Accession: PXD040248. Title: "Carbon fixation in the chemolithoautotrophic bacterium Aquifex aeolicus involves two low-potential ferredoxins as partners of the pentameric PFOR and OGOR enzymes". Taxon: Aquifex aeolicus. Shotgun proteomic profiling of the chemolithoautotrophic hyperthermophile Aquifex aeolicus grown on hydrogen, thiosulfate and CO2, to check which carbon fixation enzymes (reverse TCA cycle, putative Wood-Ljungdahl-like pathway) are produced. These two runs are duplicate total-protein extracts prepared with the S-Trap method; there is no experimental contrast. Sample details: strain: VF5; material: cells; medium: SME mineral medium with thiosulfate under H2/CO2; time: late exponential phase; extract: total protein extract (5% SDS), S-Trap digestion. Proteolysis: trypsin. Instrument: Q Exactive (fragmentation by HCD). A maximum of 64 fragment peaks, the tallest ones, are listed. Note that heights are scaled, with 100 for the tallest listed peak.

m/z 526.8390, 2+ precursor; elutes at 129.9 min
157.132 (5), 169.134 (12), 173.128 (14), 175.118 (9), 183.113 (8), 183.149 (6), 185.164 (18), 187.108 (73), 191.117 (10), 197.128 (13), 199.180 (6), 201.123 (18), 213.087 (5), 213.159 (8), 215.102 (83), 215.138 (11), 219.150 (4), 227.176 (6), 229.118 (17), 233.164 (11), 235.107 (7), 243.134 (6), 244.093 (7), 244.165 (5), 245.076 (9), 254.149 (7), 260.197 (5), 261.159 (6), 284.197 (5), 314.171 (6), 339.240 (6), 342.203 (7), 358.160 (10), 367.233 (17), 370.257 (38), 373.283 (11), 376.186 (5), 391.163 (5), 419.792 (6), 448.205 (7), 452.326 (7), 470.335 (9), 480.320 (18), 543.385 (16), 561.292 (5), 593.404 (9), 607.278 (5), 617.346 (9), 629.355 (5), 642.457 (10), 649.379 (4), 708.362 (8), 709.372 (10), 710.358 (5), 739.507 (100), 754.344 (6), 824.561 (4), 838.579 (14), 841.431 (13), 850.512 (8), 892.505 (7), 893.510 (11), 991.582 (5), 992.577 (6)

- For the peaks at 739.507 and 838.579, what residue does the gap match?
  A difference of 99.072 is observed; it matches valine (V), residue mass 99.068.

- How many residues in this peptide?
  Residues: 10.

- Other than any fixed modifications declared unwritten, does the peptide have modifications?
  None to report.

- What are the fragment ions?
  260.197 is y(2) | 373.283 is y(3) | 543.385 is y(5) | 642.457 is y(6) | 739.507 is y(7) | 370.257 is y(7)++ | 838.579 is y(8) | 419.792 is y(8)++ | 215.102 is b(2) | 314.171 is b(3) | 187.108 is a(2) | 169.134 is VP-CO internal | 197.128 is VP internal | 199.180 is IL-CO internal | 227.176 is IL internal | 254.149 is PVG internal | 284.197 is GIL internal | 367.233 is PVGI internal | 480.320 is PVGIL internal | 593.404 is PVGILL internal

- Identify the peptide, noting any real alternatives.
  DVVPVGILLK
Match probability: 0.99
Not ruled out: -

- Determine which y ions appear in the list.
  y2, y3, y5, y6, y7 and y8.

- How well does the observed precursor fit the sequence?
  Theoretical m/z 526.8393; mass error -0.7 ppm.